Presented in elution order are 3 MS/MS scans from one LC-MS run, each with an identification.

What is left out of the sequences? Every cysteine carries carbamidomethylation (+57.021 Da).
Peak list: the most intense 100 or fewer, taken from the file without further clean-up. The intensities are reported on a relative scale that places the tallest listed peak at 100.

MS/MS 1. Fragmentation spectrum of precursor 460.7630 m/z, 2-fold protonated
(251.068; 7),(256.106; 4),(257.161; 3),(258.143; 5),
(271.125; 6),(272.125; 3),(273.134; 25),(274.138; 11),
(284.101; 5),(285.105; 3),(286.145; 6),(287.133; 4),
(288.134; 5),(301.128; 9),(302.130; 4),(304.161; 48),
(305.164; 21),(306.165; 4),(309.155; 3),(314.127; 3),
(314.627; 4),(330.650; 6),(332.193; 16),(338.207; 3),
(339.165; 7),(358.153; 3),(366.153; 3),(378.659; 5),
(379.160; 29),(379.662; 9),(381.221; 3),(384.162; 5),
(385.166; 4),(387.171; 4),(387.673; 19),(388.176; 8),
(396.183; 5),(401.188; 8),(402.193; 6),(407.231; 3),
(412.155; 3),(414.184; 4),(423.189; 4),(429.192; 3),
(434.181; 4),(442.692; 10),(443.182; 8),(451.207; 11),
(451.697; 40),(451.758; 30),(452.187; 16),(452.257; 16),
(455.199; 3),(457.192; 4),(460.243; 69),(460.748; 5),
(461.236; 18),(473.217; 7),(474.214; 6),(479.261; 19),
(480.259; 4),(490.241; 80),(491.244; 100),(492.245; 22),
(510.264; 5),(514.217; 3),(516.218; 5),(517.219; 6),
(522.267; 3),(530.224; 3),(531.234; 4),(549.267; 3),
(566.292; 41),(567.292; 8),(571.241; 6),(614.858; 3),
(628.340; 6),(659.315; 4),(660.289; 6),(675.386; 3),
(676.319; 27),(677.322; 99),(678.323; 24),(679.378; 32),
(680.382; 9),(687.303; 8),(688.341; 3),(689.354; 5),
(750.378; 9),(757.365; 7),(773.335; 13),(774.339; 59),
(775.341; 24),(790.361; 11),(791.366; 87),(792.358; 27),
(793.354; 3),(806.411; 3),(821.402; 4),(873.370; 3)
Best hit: QLLSFGQK, probability 0.90
Formula: C42H69N11O12 | Error: -1.4 ppm | Bonds covered: 4 of 7
Peak assignments:
- y2-H2O, 257.161
- y2-NH3, 258.143
- y3, 332.193
- b3-NH3, 338.207
- prec-H2O++, 451.758
- prec-H2O++ 13C, 452.257
- y4, 479.261
- y5-NH3, 549.267
- y5, 566.292
- y5 13C, 567.292
- b6-H2O, 628.340
- y6, 679.378
- y6 13C, 680.382

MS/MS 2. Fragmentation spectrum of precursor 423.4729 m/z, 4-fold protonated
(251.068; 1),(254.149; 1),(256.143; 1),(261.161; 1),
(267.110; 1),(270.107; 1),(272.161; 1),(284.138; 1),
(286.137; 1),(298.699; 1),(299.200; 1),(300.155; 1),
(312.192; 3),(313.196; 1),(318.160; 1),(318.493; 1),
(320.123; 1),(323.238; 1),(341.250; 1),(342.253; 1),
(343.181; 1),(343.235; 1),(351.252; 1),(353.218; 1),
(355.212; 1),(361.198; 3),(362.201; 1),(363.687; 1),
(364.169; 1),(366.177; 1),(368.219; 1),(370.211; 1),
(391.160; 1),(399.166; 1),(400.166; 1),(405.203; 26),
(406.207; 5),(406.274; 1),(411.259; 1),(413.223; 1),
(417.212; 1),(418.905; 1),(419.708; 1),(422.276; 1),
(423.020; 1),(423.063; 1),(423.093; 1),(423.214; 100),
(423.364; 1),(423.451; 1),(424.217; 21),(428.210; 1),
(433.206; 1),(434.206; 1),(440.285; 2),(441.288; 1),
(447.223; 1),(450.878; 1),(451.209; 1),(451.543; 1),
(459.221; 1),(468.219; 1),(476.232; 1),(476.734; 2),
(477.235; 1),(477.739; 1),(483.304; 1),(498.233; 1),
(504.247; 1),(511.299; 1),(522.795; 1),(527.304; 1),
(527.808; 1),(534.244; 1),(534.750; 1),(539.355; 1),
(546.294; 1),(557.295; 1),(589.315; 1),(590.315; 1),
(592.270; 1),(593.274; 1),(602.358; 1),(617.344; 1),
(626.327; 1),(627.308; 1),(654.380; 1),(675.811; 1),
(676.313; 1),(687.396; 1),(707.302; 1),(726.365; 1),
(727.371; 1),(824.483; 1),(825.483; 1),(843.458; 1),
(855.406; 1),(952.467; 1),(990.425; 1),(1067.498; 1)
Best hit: LKVPWDPEHIDWR, probability 0.99
Formula: C80H115N21O20 | Error: -0.1 ppm | Bonds covered: 8 of 12
Peak assignments:
- y7+++, 318.160
- y7+++ 13C, 318.493
- b3-H2O, 323.238
- b3, 341.250
- b3 13C, 342.253
- y2, 361.198
- y2 13C, 362.201
- y5++, 363.687
- b6++, 370.211
- y6++, 428.210
- y10+++, 450.878
- y10+++ 13C, 451.209
- y10+++ 13C2, 451.543
- y7-NH3++, 468.219
- y3, 476.232
- y7++, 476.734
- y7++ 13C, 477.235
- y7++ 13C2, 477.739
- y8++, 534.244
- y8++ 13C, 534.750
- y4, 589.315
- y4 13C, 590.315
- y10++, 675.811
- y5, 726.365
- y5 13C, 727.371
- y6, 855.406
- y7, 952.467
- y8, 1067.498

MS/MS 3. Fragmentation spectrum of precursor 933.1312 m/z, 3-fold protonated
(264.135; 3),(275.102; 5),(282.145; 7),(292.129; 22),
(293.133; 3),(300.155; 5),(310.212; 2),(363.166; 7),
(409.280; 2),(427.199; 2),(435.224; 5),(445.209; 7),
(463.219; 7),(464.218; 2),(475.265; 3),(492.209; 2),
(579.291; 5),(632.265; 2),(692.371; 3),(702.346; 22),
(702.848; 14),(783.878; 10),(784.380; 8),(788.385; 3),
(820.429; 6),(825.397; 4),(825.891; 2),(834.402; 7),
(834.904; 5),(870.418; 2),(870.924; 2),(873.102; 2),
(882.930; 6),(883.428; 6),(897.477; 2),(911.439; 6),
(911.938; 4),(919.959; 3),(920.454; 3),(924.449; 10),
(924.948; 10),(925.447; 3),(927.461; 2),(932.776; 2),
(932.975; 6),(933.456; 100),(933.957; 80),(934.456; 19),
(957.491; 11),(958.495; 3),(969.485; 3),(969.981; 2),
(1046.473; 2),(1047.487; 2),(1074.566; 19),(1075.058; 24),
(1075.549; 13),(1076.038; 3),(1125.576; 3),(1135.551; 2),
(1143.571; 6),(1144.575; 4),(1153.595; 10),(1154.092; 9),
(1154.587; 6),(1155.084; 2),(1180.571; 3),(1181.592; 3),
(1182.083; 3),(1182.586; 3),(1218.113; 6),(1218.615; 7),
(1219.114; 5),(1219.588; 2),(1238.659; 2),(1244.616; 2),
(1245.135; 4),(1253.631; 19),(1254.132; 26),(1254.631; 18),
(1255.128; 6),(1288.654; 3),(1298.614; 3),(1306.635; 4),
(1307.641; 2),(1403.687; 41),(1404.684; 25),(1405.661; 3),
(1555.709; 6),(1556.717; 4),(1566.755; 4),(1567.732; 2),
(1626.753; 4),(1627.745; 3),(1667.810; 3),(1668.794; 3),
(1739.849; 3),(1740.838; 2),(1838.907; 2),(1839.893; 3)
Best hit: YQAEGTPLVVLAGAEYGTGSSRDWAAK, probability 0.99
Formula: C124H189N33O41 | Error: -0.0 ppm | Bonds covered: 12 of 26
Peak assignments:
- a2, 264.135
- b2-NH3, 275.102
- b2, 292.129
- b2 13C, 293.133
- internal PLV, 310.212
- b3, 363.166
- internal PLVV, 409.280
- a4, 464.218
- y4, 475.265
- b4, 492.209
- b6-H2O, 632.265
- y17++, 870.418
- y17++ 13C, 870.924
- y18-NH3++, 911.439
- y18-NH3++ 13C, 911.938
- y18++, 919.959
- y18++ 13C, 920.454
- prec-NH3+++, 927.461
- y19++, 969.485
- y19++ 13C, 969.981
- y21++, 1074.566
- y21++ 13C, 1075.058
- y11, 1135.551
- y23++, 1153.595
- y23++ 13C, 1154.092
- y23++ 13C2, 1154.587
- y23++ 13C3, 1155.084
- y24++, 1218.113
- y24++ 13C, 1218.615
- y24++ 13C2, 1219.114
- y25-H2O++, 1244.616
- y25-NH3++, 1245.135
- y25++, 1253.631
- y25++ 13C, 1254.132
- y25++ 13C2, 1254.631
- y25++ 13C3, 1255.128
- y12, 1298.614
- y15, 1555.709
- y15 13C, 1556.717
- y16, 1626.753
- y16 13C, 1627.745
- y17, 1739.849
- y17 13C, 1740.838
- y18, 1838.907

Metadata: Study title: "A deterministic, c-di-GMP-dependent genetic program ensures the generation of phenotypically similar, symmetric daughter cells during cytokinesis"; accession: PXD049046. The sample analysed here came from Myxococcus xanthus. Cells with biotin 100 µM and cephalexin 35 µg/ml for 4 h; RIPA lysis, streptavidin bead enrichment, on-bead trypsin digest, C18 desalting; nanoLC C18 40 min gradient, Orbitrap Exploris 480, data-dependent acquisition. Recorded for this sample: material: cells; treatment: biotin 100 µM and cephalexin 35 µg/ml; time: 4 h; medium: 1% CTT liquid medium; extract: streptavidin enrichment of biotinylated proteins, on-bead tryptic digest. Protease for the digest: trypsin. Instrument used: Orbitrap Exploris 480. Fragmentation used: HCD.